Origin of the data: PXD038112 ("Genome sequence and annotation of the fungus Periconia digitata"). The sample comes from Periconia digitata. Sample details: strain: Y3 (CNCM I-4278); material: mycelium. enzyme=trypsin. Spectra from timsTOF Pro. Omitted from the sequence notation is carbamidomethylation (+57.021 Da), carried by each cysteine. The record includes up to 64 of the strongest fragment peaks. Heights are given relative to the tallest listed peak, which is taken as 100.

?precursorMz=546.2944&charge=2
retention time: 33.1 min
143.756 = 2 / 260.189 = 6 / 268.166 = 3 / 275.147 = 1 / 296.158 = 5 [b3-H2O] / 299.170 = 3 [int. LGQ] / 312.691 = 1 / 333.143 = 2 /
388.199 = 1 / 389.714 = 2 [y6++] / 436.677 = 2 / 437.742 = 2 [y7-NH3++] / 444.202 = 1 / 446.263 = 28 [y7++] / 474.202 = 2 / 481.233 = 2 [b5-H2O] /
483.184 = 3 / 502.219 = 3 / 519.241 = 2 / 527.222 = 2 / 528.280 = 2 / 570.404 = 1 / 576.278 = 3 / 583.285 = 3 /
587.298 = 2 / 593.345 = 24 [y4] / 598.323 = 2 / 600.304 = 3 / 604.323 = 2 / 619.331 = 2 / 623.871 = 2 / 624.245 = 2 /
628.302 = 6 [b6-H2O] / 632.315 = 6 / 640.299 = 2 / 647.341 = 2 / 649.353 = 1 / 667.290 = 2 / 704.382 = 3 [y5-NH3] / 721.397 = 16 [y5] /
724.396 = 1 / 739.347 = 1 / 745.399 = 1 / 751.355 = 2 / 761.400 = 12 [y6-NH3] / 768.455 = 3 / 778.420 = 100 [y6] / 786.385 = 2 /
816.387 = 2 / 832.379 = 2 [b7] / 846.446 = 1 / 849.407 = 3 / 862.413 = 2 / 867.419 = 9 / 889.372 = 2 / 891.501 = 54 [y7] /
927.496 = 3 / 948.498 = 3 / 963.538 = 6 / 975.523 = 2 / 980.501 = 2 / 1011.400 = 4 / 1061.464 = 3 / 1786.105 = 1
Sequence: EALGQFWLK
Conf.: secure
Other possibilities: n/a
Cleavages seen: 5 of 8
Protein's organism: Periconia digitata
Neutral mass: 1090.574 Da